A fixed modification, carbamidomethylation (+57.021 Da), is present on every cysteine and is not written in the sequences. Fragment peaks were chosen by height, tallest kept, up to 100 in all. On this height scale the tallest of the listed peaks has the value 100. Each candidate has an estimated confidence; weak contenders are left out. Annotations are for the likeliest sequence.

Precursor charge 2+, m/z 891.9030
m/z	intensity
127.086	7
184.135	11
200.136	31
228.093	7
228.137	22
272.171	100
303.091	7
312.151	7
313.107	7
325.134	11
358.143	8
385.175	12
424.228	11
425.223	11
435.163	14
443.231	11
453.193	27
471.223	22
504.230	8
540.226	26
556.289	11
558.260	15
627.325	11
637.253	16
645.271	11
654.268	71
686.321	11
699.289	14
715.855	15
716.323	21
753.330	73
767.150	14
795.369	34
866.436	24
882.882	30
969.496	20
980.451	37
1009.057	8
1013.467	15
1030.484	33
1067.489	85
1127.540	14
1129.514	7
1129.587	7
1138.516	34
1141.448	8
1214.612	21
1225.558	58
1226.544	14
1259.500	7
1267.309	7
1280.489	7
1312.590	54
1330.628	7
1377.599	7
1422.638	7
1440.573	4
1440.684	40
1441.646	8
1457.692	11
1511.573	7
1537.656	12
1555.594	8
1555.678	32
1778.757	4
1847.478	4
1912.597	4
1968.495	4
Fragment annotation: 200.136 (a2), 228.137 (b2), 272.171 (y2), 453.193 (y3), 471.223 (b5), 540.226 (y4), 556.289 (y5-H3PO4), 558.260 (b6), 645.271 (b7), 654.268 (y5), 699.289 (b8-NH3), 716.323 (b8), 753.330 (y6), 882.882 (parent-H2O²⁺), 969.496 (y9-H3PO4), 980.451 (y8), 1013.467 (b11-NH3), 1030.484 (b11), 1067.489 (y9), 1138.516 (y10), 1214.612 (y12-H3PO4), 1225.558 (y11), 1226.544 (b13-NH3), 1312.590 (y12), 1330.628 (b14), 1422.638 (y14-H2O), 1457.692 (y15-H3PO4), 1537.656 (y15-H2O), 1555.678 (y15)
Proposed peptide: NIDGASSASNIVNST[Phospho]PR
Reliability: firm
Modified residues: phosphorylation on T15 | Chemical formula: C68H116N23O31P | Precursor error: -1.7 ppm | Explained intensity: 69% | Bond coverage: 11 of 16 | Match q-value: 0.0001 | Measured neutral mass: 1781.791 Da | Stretches of unproven order: N1-I2, D3-A5, N10-I11, P16-R17

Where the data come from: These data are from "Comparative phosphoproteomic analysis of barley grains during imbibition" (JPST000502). Experimental condition: organism: Hordeum vulgare; strain: Golden Promise; material: embryo; extract: phosphopeptide enrichment (HAMMOC, titania). Proteins were proteolysed with trypsin. Instrument: TripleTOF 5600.